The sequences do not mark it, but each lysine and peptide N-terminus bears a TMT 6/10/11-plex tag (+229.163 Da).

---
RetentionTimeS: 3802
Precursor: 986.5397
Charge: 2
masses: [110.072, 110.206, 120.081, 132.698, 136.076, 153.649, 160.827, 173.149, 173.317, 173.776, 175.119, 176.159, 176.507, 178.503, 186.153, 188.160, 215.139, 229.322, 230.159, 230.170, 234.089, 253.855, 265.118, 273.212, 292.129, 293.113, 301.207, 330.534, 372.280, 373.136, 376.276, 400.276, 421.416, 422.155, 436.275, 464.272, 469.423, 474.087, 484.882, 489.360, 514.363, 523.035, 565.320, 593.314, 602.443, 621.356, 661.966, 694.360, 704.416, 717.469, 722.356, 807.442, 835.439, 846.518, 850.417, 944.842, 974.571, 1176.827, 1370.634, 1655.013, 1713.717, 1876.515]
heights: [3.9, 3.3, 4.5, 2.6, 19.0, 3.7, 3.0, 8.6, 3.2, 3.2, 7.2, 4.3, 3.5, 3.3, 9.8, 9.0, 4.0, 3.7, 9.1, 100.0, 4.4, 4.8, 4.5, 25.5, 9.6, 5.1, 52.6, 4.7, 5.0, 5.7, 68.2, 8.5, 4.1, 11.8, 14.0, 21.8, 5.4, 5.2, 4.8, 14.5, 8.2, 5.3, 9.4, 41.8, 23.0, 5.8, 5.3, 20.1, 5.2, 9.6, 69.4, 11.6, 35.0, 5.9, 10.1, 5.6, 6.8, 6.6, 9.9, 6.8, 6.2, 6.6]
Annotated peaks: immonium Y = 136.076, whole tag = 230.170, int YE-CO = 265.118, a1 = 273.212, int YQ = 292.129, int YE = 293.113, b1 = 301.207, int QED = 373.136, y1 = 376.276, int YEE = 422.155, a2 = 436.275, b2 = 464.272, y2 = 489.360, a3 = 565.320, b3 = 593.314, y3 = 602.443, a4 = 694.360, y4 = 717.469, b4 = 722.356, a5 = 807.442, b5 = 835.439, y5 = 846.518, y6 = 974.571, b9 = 1370.634
Putative IDs:
1. AYEEIYQEDLIK [99%]
Mods: only the fixed ones | Elemental formula: C85[13C]8H144N16[15N]2O28 | Calculated mass: 1971.0607 Da | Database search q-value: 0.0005 | Residues the ladder does not order: none

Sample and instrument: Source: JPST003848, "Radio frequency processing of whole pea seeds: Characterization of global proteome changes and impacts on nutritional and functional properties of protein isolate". The sample analysed here came from Lathyrus oleraceus subsp. oleraceus. Sample details: material: seed protein isolate. Protease used: trypsin. The measurements used Q Exactive as the mass spectrometer and HCD for fragmentation.